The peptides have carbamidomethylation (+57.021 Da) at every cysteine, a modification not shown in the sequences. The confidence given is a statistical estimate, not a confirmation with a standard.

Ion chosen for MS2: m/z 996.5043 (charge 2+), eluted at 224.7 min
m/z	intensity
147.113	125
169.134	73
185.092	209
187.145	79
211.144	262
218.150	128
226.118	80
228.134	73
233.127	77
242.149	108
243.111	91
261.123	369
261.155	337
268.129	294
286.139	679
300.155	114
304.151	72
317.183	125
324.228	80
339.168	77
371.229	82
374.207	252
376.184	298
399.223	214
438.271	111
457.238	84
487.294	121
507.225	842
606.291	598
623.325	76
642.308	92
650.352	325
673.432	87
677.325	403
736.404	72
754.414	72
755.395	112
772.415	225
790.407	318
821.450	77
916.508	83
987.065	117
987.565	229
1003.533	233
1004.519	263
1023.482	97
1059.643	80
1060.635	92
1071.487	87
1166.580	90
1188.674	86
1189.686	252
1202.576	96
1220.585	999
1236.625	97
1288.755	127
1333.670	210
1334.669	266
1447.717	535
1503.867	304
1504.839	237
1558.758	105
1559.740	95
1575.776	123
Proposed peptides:
1. TTTLQNISEDVLAVMDNK (99%)
Modifications: none | Elemental formula: C83H142N22O32S | Precursor error: +3.0 ppm | Intensity explained: 59% | Source protein: Cytoskeleton-associated protein 5 (CKAP5, Q14008) | Location: 391-408 | Taxon: Homo sapiens | Observed mass: 1990.994 Da | Order taken from the database: S8-E9, D10-V11
Labelled peaks:
147.113	125	y1
169.134	73	unknown
185.092	209	b2-H2O
187.145	79	unknown
211.144	262	unknown
218.150	128	unknown
226.118	80	unknown
228.134	73	internal NI
233.127	77	unknown
242.149	108	internal LQ
243.111	91	internal QN
261.123	369	unknown
261.155	337	y2
268.129	294	unknown
286.139	679	b3-H2O
300.155	114	unknown
304.151	72	b3
317.183	125	unknown
324.228	80	unknown
339.168	77	unknown
371.229	82	unknown
374.207	252	unknown
376.184	298	y3
399.223	214	b4-H2O
438.271	111	unknown
457.238	84	internal TLQN
487.294	121	unknown
507.225	842	y4
606.291	598	y5
623.325	76	unknown
642.308	92	b6-NH3
650.352	325	unknown
673.432	87	unknown
677.325	403	y6
736.404	72	unknown
754.414	72	b7-H2O
755.395	112	b7-NH3
772.415	225	b7
790.407	318	y7
821.450	77	unknown
916.508	83	unknown
987.065	117	unknown
987.565	229	unknown
1003.533	233	unknown
1004.519	263	y9
1023.482	97	unknown
1059.643	80	unknown
1060.635	92	unknown
1071.487	87	unknown
1166.580	90	unknown
1188.674	86	unknown
1189.686	252	unknown
1202.576	96	b11
1220.585	999	y11
1236.625	97	unknown
1288.755	127	unknown
1333.670	210	y12
1334.669	266	y12 isotope
1447.717	535	y13
1503.867	304	unknown
1504.839	237	unknown
1558.758	105	y14-NH3
1559.740	95	unknown
1575.776	123	y14

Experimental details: Sampled organism(s): Homo sapiens. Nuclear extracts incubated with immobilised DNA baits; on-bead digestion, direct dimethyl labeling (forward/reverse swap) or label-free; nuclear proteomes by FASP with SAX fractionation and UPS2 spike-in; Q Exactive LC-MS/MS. Sample details: material: peripheral blood mononuclear cell nuclear extract; treatment: none (nuclear proteome); extract: nuclear extract, FASP digest; method: label-free, SAX fractionation; fraction: SAX pH 3. Fragmentation was carried out by HCD.